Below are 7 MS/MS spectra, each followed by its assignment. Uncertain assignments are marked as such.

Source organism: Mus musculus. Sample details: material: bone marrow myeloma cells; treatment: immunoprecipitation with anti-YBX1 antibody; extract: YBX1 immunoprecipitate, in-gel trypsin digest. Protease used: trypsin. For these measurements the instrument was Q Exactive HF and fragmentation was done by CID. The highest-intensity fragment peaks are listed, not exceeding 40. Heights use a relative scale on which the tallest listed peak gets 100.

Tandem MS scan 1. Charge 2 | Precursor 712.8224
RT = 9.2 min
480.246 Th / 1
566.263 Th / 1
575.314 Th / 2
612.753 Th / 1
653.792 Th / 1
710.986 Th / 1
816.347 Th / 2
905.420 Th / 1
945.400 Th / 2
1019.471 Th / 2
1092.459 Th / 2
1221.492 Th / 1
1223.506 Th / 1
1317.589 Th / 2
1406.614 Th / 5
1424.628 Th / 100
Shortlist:
* RGETENEEFE(+57.02)K: very weak, 20%
* RGETENEEFEK(+57.02): very weak, 15%
* something unlisted: moderate, 65%
Measured neutral mass: 1423.630 Da
Peak identities (first sequence): y3 = 480.246, b7 = 816.347, b8 = 945.400, b9 = 1092.459, precursor = 1424.628

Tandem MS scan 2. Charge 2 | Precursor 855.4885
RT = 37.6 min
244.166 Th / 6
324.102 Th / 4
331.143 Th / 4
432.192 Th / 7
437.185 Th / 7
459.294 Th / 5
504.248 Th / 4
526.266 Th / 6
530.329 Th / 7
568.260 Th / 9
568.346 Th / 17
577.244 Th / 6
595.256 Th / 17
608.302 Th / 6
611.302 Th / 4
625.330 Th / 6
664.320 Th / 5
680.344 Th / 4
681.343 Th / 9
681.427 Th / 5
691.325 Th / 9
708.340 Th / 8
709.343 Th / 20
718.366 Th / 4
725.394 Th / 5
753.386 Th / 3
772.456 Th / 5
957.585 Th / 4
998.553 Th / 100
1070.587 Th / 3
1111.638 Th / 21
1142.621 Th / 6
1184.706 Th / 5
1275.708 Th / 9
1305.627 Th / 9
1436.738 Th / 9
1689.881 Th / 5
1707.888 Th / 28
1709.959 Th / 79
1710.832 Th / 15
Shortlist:
* PTGGNVVQYLLPGGIPK: strong, 90%
Formula: C79H128N20O22
Precursor error: +6.6 ppm
Organism: Mus musculus
Measured neutral mass: 1708.962 Da
Peak identities: y2 = 244.166, b6 = 526.266, y6 = 568.346, b7-NH3 = 608.302, b7 = 625.330, y7 = 681.427, a8 = 725.394, b8 = 753.386, y9 = 957.585, b11 = 1142.621, y11 = 1184.706, precursor = 1709.959

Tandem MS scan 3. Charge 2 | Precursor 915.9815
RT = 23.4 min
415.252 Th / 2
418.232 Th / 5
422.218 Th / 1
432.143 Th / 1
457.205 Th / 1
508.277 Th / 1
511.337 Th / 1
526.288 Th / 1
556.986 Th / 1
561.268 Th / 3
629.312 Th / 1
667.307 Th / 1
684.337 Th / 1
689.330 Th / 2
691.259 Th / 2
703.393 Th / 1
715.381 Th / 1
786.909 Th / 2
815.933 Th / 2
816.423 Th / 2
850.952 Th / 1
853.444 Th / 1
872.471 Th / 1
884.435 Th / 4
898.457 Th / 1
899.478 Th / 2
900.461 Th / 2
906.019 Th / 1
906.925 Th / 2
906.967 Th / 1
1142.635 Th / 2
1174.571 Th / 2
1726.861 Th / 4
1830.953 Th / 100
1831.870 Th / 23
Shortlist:
* LSTILEEEKVQQEER: strong, 85%
* something unlisted: very weak, 15%
Formula: C77H131N21O30
Precursor error: +6.2 ppm
Organism: Mus musculus
Measured neutral mass: 1829.948 Da
Termini: one end was not made by the enzyme
Peak identities: b4 = 415.252, y4 = 561.268, y5 = 689.330, y13^2 = 815.933, y7-H2O = 898.457, y7-NH3 = 899.478, precursor-H2O^2 = 906.967, b10 = 1142.635, y9 = 1174.571, precursor = 1830.953

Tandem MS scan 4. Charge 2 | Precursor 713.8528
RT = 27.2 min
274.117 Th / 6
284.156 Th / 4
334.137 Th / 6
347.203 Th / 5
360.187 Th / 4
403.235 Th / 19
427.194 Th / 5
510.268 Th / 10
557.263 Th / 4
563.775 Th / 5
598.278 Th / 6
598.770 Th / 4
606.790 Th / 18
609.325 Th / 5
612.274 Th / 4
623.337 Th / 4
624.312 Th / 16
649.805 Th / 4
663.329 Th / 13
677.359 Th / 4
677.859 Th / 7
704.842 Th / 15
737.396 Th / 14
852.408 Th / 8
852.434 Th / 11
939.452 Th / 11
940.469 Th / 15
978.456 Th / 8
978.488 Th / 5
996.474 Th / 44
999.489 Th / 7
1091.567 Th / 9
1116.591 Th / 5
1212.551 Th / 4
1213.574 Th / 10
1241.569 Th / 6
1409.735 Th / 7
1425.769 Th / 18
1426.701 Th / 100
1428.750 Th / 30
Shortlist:
* TLS(-18.01)FGSDLNYATR: strong, 85%
* something unlisted: very weak, 15%
Formula: C63H95N17O21
Precursor error: +1.5 ppm
Organism: Mus musculus
Measured neutral mass: 1425.691 Da
Peak identities: internal-S(-18.01)FG = 274.117, b3 = 284.156, y3 = 347.203, y4 = 510.268, b6-H2O = 557.263, y11-NH3^2 = 598.278, y11^2 = 606.790, y5 = 624.312, y12^2 = 663.329, precursor-H2O^2 = 704.842, y6 = 737.396, y7 = 852.434, y8 = 939.452, y9-H2O = 978.456, y9 = 996.474, y11 = 1212.551, precursor = 1426.701

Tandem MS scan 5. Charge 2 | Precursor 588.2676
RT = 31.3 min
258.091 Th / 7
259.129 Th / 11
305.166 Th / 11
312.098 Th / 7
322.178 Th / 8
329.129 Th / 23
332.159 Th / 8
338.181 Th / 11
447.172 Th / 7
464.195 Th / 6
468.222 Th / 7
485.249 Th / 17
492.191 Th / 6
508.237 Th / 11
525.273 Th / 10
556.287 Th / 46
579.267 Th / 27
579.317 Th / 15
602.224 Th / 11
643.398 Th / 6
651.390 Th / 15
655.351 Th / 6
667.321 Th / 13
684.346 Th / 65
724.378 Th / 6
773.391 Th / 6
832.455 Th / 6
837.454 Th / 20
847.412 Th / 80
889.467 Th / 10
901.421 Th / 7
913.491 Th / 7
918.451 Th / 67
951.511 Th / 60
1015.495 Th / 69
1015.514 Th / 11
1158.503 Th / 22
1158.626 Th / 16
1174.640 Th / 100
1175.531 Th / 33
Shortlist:
* C(+57.02)PAYQAYFR: very strong, 99%
Formula: C54H74N14O14S
Precursor error: -2.0 ppm
Measured neutral mass: 1174.521 Da
Termini: one end was not made by the enzyme
Peak identities: b2 = 258.091, y2-NH3 = 305.166, b3 = 329.129, internal-PAY = 332.159, a4 = 464.195, y3-NH3 = 468.222, y3 = 485.249, b4 = 492.191, y4 = 556.287, precursor-H2O^2 = 579.267, y5-NH3 = 667.321, y5 = 684.346, y6 = 847.412, y7-NH3 = 901.421, y7 = 918.451, y8 = 1015.495, precursor = 1175.531

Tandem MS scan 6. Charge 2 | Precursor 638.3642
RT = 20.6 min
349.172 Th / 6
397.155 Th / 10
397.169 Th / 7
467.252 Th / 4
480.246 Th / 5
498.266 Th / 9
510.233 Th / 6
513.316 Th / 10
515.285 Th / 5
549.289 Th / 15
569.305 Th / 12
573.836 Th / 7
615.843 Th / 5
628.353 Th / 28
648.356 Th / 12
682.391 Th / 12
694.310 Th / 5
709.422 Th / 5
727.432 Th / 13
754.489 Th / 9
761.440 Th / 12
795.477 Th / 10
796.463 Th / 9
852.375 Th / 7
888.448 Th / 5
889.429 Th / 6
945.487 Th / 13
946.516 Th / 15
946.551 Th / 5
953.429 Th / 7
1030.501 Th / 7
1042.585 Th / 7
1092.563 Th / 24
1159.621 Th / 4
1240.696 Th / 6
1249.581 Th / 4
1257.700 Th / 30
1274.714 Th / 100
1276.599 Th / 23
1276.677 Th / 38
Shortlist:
* ESIK(+57.02)LVSIDSK: moderate, 75%
* something unlisted: very weak, 25%
Measured neutral mass: 1274.714 Da
Peak identities: y3 = 349.172, b4 = 515.285, y5 = 549.289, y10^2 = 573.836, y6 = 648.356, b6-H2O = 709.422, b6 = 727.432, y7 = 761.440, b7-H2O = 796.463, y8 = 946.551, b9 = 1042.585

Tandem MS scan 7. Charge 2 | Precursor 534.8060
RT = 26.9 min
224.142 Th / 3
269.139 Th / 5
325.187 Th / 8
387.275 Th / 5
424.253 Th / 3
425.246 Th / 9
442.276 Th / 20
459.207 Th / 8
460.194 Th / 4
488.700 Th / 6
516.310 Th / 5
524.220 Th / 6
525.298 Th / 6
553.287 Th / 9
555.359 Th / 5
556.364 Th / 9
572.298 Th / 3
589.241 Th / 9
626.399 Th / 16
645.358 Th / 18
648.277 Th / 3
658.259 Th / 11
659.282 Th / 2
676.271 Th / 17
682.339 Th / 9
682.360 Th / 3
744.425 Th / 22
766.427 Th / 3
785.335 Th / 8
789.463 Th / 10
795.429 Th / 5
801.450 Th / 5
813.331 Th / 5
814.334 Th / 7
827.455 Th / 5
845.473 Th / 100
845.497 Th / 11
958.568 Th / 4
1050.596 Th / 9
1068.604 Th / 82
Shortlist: unknown
Measured neutral mass: 1067.597 Da